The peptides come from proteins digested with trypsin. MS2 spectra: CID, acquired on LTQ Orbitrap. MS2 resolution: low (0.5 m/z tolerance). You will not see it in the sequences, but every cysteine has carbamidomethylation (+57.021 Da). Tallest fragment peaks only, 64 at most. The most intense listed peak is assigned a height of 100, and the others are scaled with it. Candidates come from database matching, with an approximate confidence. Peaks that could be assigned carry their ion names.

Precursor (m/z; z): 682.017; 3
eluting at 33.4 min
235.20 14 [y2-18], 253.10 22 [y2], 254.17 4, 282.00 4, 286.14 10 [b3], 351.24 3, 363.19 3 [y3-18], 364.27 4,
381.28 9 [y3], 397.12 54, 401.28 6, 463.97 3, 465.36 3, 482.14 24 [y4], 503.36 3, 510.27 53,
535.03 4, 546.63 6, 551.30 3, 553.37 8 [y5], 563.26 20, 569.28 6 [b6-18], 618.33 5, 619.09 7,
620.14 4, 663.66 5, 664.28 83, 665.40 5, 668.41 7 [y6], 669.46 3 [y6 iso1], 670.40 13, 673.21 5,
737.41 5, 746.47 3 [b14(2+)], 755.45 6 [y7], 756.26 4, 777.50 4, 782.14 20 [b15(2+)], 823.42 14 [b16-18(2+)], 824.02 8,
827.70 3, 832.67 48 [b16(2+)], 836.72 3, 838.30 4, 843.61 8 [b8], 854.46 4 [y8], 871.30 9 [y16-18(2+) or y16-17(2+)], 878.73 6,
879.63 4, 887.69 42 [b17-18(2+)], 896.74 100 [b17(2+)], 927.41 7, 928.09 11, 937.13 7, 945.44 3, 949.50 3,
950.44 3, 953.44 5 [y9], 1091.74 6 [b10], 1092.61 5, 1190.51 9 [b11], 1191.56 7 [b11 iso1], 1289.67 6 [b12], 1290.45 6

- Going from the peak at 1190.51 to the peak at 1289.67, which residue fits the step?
  The difference is 99.16, which corresponds to valine (V), residue mass 99.07.

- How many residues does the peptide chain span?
  Its length is 19 residues.

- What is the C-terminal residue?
  Histidine (H)

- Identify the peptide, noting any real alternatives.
  TALSTLQQTFVVSDATQPH (confidence 99%)